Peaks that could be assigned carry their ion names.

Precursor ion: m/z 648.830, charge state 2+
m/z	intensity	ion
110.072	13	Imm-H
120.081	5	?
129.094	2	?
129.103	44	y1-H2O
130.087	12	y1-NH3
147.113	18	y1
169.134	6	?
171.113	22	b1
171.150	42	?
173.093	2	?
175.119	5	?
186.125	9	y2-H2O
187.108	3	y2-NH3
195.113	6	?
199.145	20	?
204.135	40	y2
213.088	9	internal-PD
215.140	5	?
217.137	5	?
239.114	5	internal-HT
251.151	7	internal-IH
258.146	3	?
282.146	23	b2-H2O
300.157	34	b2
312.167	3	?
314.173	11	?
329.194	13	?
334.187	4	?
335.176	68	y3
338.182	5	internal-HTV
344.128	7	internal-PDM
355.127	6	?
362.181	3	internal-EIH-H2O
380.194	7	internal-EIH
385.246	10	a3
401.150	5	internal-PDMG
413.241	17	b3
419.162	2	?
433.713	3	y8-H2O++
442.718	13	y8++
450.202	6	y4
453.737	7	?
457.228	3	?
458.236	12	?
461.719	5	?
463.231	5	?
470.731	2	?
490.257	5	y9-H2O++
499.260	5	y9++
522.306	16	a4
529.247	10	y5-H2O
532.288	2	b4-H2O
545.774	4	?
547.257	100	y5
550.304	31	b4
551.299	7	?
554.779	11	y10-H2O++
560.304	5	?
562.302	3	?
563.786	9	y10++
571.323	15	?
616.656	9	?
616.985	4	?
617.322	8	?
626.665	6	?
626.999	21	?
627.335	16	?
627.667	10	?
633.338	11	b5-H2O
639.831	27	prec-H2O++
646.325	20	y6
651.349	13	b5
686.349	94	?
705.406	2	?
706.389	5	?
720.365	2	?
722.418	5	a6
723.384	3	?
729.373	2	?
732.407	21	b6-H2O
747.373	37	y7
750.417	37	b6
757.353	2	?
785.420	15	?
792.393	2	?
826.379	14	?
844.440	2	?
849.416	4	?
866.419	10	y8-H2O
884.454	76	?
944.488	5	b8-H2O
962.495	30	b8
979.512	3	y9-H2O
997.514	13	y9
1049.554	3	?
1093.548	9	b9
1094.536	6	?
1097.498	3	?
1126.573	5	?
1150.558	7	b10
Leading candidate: [+42.0106]-KEIHTVPDMGK (prob. 90%)
Elemental formula: C56H93N15O18S
Calculated monoisotopic mass: 1295.6544 Da
Intensity explained: 61%
Backbone bonds with an ion: 10 of 10
Taxon: Homo sapiens
Residues whose order the peaks leave open: none

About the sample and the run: The sample was sourced from Homo sapiens. The peptides result from digestion with trypsin. The fragmentation method was HCD.